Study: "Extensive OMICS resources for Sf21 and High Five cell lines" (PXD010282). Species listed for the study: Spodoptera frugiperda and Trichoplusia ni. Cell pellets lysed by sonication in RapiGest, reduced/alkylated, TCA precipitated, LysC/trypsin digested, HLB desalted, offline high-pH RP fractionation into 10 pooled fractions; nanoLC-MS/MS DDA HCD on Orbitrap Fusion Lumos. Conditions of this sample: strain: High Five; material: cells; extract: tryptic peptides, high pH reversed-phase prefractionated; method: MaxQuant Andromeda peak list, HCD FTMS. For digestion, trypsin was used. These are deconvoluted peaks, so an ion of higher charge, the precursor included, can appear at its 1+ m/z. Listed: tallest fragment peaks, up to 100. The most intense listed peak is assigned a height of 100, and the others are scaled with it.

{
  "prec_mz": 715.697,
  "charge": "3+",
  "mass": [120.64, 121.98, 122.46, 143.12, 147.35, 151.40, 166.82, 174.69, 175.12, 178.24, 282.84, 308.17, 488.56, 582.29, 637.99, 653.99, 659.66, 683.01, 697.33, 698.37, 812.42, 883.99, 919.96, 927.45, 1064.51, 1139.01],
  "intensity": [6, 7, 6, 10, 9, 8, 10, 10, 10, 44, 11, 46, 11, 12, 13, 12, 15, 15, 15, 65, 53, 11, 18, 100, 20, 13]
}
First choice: VAHAM(ox)LLDLTHDNPSPLER (prob. 0.90)
PTMs: oxidation on M5; Chemical formula: C92H149N27O30S; Theoretical neutral mass: 2144.0684 Da; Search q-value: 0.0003; Order taken from the database: V1-H3, A4-L7, D8-T10, P14-E18
Annotated peaks:
- y1, 175.12
- y6, 698.37
- y7, 812.42
- y8, 927.45
- y9, 1064.51
- y12²⁺, 697.33
- b3, 308.17
- a2, 143.12